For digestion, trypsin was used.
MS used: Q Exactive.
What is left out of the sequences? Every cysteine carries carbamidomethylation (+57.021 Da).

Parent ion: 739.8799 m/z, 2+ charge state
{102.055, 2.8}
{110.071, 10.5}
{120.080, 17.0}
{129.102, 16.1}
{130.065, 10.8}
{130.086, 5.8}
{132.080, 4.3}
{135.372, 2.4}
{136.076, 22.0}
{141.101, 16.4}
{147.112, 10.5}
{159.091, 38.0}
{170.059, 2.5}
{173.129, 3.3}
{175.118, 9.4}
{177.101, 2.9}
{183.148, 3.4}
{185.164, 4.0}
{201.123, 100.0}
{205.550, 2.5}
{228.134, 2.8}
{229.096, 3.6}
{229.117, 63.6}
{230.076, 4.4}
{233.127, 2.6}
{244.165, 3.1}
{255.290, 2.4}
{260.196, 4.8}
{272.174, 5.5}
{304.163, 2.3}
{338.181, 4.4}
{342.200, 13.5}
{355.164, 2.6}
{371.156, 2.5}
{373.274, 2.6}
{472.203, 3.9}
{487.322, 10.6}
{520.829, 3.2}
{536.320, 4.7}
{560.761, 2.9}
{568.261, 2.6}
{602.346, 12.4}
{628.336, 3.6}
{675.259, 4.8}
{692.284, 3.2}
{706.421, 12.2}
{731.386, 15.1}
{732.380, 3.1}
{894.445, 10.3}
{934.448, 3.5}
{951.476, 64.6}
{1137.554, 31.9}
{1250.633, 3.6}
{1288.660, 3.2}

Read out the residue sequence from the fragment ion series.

The precursor appears at m/z 739.8799 with charge 2+; its neutral mass is 1477.745 Da.

y series, read from the C-terminus, beginning at water plus a proton (19.018):
y1 147.112: +128.094 = K
y2 260.196: +113.084 = L/I
y3 373.274: +113.078 = L/I
y4 487.322: +114.048 = N
y5 602.346: +115.024 = D
y6 731.386: +129.040 = E
y7 894.445: +163.059 = Y
y8 951.476: +57.031 = G
y9 1137.554: +186.078 = W
y10 1250.633: +113.079 = L/I
Whole peptide (MH+) minus the last y ion: 228.12 = perhaps D + L/I, or E + V (order unknown)

b series, read from the N-terminus, starting from a proton (1.007):
b2 229.117: +228.110 = perhaps D + L/I, or E + V, or M + P (order unknown)
b3 342.200: +113.083 = L/I

Putting the steps together: [228.110]LWGYEDNLLK. This is not a full sequence. Each L may be isoleucine.

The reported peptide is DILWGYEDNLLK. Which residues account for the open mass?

228.110 = DI (calculated 228.111)
The whole peptide comes to 1477.745 Da, against 1477.745 measured.

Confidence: almost certain, 99%
Annotated peaks: y1 147.11, y2 260.20, y3 373.27, y4 487.32, y5 602.35, y6 731.39, y7 894.45, y8 951.48, y9 1137.55, y10 1250.63, b2 229.12, b3 342.20, y1-H2O 129.10, y1-NH3 130.09, y8-NH3 934.45, y9-NH3++ 560.76, a2 201.12, internal NL 228.13, internal DN 230.08, internal EDNL 472.20, immonium E 102.06, immonium Y 136.08, immonium W 159.09